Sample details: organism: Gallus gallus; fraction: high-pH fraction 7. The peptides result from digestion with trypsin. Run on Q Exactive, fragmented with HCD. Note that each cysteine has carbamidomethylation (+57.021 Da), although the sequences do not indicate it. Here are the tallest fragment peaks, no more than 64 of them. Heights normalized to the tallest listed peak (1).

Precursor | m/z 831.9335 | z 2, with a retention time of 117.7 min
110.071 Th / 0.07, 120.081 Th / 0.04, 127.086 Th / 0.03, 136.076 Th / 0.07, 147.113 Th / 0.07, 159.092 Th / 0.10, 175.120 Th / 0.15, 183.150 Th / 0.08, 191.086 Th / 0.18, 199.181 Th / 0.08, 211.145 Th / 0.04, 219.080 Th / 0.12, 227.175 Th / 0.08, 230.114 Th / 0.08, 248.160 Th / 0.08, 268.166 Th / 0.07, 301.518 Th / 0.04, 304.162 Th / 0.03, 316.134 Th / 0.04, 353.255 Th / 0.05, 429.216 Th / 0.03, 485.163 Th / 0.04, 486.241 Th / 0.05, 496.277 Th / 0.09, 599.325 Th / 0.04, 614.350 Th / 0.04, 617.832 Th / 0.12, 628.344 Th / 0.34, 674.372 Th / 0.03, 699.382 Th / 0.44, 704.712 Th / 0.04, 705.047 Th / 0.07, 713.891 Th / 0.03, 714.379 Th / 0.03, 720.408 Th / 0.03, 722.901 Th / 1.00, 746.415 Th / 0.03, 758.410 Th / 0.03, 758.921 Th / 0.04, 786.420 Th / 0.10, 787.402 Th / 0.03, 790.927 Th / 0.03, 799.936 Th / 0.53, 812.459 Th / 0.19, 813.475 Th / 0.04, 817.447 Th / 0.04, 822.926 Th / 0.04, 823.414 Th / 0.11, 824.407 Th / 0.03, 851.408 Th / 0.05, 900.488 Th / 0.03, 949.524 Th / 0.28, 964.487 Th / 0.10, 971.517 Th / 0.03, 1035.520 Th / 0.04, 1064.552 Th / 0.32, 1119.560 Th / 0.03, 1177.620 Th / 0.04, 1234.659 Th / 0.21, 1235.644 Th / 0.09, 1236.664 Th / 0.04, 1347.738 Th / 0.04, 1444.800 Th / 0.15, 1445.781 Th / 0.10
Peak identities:
  175.120 y1 +R
  304.162 y2 +E
  628.344 y5 +PNI
  699.382 y6 +A
  812.459 y7 +I
  949.524 y8 +H
  1064.552 y9 +D
  1177.620 y10 +I
  1234.659 y11 +G
  617.832 y11^2+
  1347.738 y12 +L
  674.372 y12^2+
  1444.800 y13 +P
  722.901 y13^2+
  758.410 y14^2+ +A
  219.080 b2 +M[Oxidation]A
  316.134 b3 +P
  429.216 b4 +L
  486.241 b5 +G
  599.325 b6 +I
  851.408 b8 +DH
  964.487 b9 +I
  1035.520 b10 +A
  713.891 y13-H2O^2+
  714.379 y13-NH3^2+
  191.086 a2
  799.936 p-CH4SO^2+
  822.926 p-H2O^2+
  823.414 p-NH3^2+
  183.150 int. PL-CO
  211.145 int. PL
  268.166 int. PLG
  496.277 int. PLGID
  110.071 imm(H)
Hits:
1) M[Oxidation]APLGIDHIAPNIER (confidence 99%)
Monoisotopic mass: 1661.8559 Da
Mass error: -2.1 ppm
Cleavages seen: 12 of 14
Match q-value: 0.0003
From protein: Heterogeneous nuclear ribonucleoprotein M (HNRNPM, A0A8V1AIA0)
Location: 506-520
Organism: Gallus gallus
Precursor neutral mass: 1661.852 Da